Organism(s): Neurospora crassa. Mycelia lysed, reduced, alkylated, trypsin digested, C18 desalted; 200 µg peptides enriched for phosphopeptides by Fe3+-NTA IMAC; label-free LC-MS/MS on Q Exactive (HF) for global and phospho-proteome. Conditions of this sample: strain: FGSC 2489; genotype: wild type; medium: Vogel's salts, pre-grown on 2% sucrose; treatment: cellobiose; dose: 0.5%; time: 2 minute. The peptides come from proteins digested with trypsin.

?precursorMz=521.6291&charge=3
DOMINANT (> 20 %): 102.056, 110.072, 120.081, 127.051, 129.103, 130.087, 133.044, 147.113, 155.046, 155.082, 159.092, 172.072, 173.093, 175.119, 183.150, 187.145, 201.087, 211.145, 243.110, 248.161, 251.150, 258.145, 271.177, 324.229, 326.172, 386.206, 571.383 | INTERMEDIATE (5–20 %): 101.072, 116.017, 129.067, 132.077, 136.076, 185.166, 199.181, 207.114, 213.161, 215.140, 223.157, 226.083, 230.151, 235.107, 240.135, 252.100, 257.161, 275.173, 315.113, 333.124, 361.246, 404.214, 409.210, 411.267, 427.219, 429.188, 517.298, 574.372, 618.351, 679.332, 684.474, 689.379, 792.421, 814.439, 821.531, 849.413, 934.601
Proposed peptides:
1. AENQWLHLPLITK, almost certain, 99%
Mods: none
Theoretical neutral mass: 1561.8617 Da
Precursor error: +2.4 ppm
Bond coverage: 7 of 12
Protein: Spermidine synthase (spe-3, Q9Y8H7)
Protein positions: 200-212
Protein's organism: Neurospora crassa
Specificity: one end was not made by the enzyme
Peak assignments: 101.072 -> imm(Q) | 102.056 -> imm(E) | 110.072 -> imm(H) | 129.103 -> y1-H2O | 130.087 -> y1-NH3 | 147.113 -> y1 | 159.092 -> imm(W) | 173.093 -> a2 | 201.087 -> b2 | 230.151 -> y2-H2O | 248.161 -> y2 | 324.229 -> int LPL | 361.246 -> y3 | 411.267 -> y7 2+ | 429.188 -> int NQW | 571.383 -> y5 | 684.474 -> y6 | 821.531 -> y7